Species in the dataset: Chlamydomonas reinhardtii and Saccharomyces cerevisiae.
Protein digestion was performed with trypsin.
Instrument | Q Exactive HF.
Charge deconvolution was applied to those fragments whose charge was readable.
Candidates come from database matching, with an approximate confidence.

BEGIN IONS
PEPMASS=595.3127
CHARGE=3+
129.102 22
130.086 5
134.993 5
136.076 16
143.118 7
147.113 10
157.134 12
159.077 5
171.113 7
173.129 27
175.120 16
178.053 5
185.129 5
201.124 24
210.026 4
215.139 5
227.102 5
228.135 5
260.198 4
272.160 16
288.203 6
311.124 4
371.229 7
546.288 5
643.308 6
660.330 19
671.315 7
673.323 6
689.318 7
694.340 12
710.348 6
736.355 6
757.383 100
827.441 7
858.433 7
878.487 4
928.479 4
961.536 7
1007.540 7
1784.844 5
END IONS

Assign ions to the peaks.
  175.120 y1
  288.203 y2
  371.229 int(KLE)
  546.288 y4
  643.308 y5-NH3
  660.330 y5
  757.383 y6
  827.441 b7
  858.433 y7

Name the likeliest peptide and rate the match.
MPLKLEDVTPNEELR (0.99)

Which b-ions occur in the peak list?
b7.

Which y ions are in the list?
y1, y2, y4, y5, y6 and y7.